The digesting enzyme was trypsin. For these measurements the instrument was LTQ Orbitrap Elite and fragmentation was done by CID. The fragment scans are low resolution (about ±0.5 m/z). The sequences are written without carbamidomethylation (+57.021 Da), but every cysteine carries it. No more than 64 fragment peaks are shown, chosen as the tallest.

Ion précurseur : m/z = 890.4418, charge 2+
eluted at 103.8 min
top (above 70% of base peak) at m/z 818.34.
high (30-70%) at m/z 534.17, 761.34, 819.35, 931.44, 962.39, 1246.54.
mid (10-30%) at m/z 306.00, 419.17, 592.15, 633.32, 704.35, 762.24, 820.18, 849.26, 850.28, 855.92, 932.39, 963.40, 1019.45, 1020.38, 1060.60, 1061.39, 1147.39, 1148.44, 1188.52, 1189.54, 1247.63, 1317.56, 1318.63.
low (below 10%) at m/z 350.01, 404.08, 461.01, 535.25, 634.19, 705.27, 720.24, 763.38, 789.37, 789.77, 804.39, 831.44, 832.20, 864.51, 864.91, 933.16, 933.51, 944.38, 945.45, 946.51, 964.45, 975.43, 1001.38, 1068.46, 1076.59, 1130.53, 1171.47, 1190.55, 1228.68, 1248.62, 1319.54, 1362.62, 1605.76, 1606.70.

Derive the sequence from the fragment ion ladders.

Neutral mass 1778.869 Da (precursor m/z 890.4418, 2+).

Stepping through the y ions from the C-terminus, beginning from water plus a proton (19.018):
y2 306.00: +286.98 = a gap that could be M + R, or T + W
y3 419.17: +113.17 = L/I
y4 534.17: +115.00 = D
y5 633.32: +99.15 = V
y6 704.35: +71.03 = A
y7 761.34: +56.99 = G
y8 818.34: +57.00 = G
y9 931.44: +113.10 = L/I
y10 1060.60: +129.16 = E
y11 1188.52: +127.92 = K/Q
y12 1317.56: +129.04 = E
From the final y ion to the full peptide (MH+): 462.32 = a gap, not read here

Stepping through the b ions from the N-terminus, beginning from a proton (1.007):
b? 350.01: +349.00 = a gap that could be W + Y
b? 592.15: +242.14 = a gap that could be E + L/I, or K/Q + N
b? 720.24: +128.09 = K/Q
b? 849.26: +129.02 = E
b? 962.39: +113.13 = L/I
b? 1019.45: +57.06 = G
b? 1076.59: +57.14 = G
b? 1147.39: +70.80 = A
b? 1246.54: +99.15 = V
b? 1605.76: +359.22 = a gap, not read here
How far from the last b ion to MH+ minus water? 156.11 = R

b 350.01 plus y 1317.56 differs from the neutral mass plus two protons by 113.31 = L/I
b 1605.76 plus y 306.00 differs from the neutral mass plus two protons by 130.88 = M

From these steps alone: <gap 349.00>LE(K/Q)ELGGAVDLMR. Read L as L or I.

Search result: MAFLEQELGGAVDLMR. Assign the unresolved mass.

MAF weighs 349.146, for the gap of 349.00.
Total: 1778.870 Da calculated, 1778.869 Da from the precursor.

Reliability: firm, 99%
Fragment matches:
306.00 y2
350.01 b3
419.17 y3
534.17 y4
535.25 y4 isotope
592.15 b5
633.32 y5
634.19 y5 isotope
704.35 y6
705.27 y6 isotope
720.24 b6
761.34 y7
762.24 y7 isotope
789.37 y14^2
818.34 y8
819.35 y8 isotope
831.44 b7-18
832.20 b7-17
849.26 b7
850.28 b7 isotope
931.44 y9
932.39 y9 isotope
944.38 b8-18
962.39 b8
963.40 b8 isotope
1001.38 b9-18
1019.45 b9
1020.38 b9 isotope
1060.60 y10
1076.59 b10
1130.53 b11-17
1147.39 b11
1148.44 b11 isotope
1171.47 y11-17
1188.52 y11
1189.54 y11 isotope
1246.54 b12
1247.63 b12 isotope
1317.56 y12
1318.63 y12 isotope
1605.76 b15
1606.70 b15 isotope